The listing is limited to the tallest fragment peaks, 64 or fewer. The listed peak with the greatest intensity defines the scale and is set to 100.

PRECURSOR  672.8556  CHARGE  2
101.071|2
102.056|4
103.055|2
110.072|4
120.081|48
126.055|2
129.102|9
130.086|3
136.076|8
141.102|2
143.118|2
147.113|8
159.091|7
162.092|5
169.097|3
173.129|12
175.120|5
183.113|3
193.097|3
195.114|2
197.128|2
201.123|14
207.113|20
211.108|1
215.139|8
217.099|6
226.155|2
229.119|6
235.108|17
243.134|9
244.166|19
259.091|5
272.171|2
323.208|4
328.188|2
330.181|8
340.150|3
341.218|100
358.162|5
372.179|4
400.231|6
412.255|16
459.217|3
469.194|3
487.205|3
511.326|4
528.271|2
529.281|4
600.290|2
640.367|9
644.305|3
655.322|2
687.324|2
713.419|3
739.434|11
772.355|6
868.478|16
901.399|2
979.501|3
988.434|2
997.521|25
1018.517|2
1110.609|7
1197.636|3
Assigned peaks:
y1 +K	147.113
y2 +P	244.166
y3 +P	341.218
y4 +A	412.255
y5 +V	511.326
y6 +E	640.367
y7 +V	739.434
y8 +E	868.478
y9 +E	997.521
y10 +I	1110.609
y11 +S	1197.636
b2 +FS	235.108
y1-H2O	129.102
y1-NH3	130.086
y2-H2O	226.155
y3-H2O	323.208
y9-H2O	979.501
b2-H2O	217.099
b3-H2O	330.181
a2	207.113
int AP-CO	141.102
int AP	169.097
int SI-CO	173.129
int SI-H2O	183.113
int PP	195.114
int SI	201.123
int EV-H2O	211.108
int IE-CO	215.139
int EV	229.119
int IE	243.134
int EE	259.091
int VEV	328.188
int EEV-H2O	340.150
int EEV	358.162
int IEE	372.179
int EEVE	487.205
immonium E	102.056
immonium F	120.081
Candidate: FSIEEVEVAPPK
Chance of being right: 99%
Modified residues: none
Formula: C62H97N13O20
Theoretical neutral mass: 1343.6973 Da
Matched intensity: 83%
Bond coverage: 11 of 11
Residues whose order the peaks leave open: none
Apparently also in the isolation window: KDGLVSLLTTSEGADEPQR [z=3] - y1 175.120, y3 400.231, b7 713.419, y7 772.355, y8 901.399, y9 988.434

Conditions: Species: Homo sapiens. Which fragmentation method? HCD.